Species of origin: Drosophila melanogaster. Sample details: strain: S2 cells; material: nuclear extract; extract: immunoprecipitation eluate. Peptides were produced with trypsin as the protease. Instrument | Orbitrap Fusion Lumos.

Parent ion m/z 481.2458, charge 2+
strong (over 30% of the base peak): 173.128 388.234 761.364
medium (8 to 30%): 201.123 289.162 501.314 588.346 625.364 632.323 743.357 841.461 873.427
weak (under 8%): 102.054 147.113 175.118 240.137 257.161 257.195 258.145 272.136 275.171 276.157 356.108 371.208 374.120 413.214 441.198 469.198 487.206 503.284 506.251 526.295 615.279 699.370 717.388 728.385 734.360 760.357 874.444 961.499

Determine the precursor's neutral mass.
960.477 Da, found by subtracting 1.00728 from the m/z and multiplying the difference by 2.

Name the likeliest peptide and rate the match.
SIEEDIQK
Certainty: confident, 99%

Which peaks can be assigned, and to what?
y1 +K 147.11 | y2 +Q 275.17 | y4 +DI 503.28 | y5 +E 632.32 | y6 +E 761.36 | y7 +I 874.44 | b2 +SI 201.12 | y2-H2O 257.16 | y2-NH3 258.15 | y6-H2O 743.36 | b4-H2O 441.20 | a2 173.13 | internal EED-H2O 356.11 | internal EED 374.12 | immonium E 102.05

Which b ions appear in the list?
b2.

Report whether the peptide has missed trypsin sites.
None present.

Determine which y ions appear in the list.
y1, y2, y4, y5, y6 and y7.

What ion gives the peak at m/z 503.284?
At m/z 503.284 the ion is y4, which denotes the last 4 residues (DIQK), charge 1+.